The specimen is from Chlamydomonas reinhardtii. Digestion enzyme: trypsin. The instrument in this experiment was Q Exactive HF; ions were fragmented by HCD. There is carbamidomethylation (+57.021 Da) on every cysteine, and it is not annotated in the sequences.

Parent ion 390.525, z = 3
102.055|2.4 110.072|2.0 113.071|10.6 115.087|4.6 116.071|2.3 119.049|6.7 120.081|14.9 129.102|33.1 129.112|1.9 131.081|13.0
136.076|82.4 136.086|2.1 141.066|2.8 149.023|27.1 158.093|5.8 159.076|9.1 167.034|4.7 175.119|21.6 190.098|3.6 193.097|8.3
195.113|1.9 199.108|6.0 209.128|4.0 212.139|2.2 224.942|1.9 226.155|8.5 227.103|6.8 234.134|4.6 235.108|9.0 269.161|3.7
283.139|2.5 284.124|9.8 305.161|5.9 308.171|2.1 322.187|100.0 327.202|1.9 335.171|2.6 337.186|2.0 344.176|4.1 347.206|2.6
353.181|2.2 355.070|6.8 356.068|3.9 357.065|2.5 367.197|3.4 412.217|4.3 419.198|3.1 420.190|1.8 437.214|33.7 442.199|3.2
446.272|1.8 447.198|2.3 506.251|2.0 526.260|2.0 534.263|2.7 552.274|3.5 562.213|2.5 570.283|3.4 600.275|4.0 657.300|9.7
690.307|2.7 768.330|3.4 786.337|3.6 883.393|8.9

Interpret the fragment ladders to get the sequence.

Precursor neutral mass is 1168.553 Da (m/z 390.525, charge state 3+).

The y ions, taken from the C-terminus, build up from water plus a proton (19.018):
y1 175.119: +156.101 = R
y2 322.187: +147.068 = F
y3 437.214: +115.027 = D
y4 600.275: +163.061 = Y
y5 657.300: +57.025 = G
y6 786.337: +129.037 = E
y7 883.393: +97.056 = P
Last y -> MH+ (whole peptide): 286.17 = an unassigned stretch

b-ion ladder, read starting at the N-terminus, from a single proton (1.007):
b2 159.076: +158.069 = a gap (could be A + S, or G + T, in either order)
b(n) 570.283: +411.207 = an unassigned stretch

b 159.076 plus y 883.393 differs from the neutral mass plus two protons by 128.10 = K

Result: <158.069>KPEGYDFR, incomplete where a mass is shown.

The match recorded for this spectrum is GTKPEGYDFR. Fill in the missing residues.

The gap of 158.069 is GT, calculated 158.069.
Total: 1168.551 Da calculated, 1168.553 Da from the precursor.

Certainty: confident
Assignments: [(175.119, "y1"), (322.187, "y2"), (437.214, "y3"), (600.275, "y4"), (657.300, "y5"), (786.337, "y6"), (883.393, "y7"), (442.199, "y7 2+"), (506.251, "y8 2+"), (159.076, "b2"), (570.283, "b6"), (158.093, "y1-NH3"), (305.161, "y2-NH3"), (419.198, "y3-H2O"), (420.190, "y3-NH3"), (768.330, "y6-H2O"), (141.066, "b2-H2O"), (269.161, "b3-H2O"), (367.197, "b4-NH3"), (552.274, "b6-H2O"), (131.081, "a2"), (199.108, "PE-CO internal"), (226.155, "KP internal"), (227.103, "PE internal"), (284.124, "PEG internal"), (327.202, "TKP internal"), (412.217, "KPEG internal"), (562.213, "PEGYD internal"), (102.055, "imm. E"), (120.081, "imm. F"), (129.112, "imm. R"), (136.076, "imm. Y")]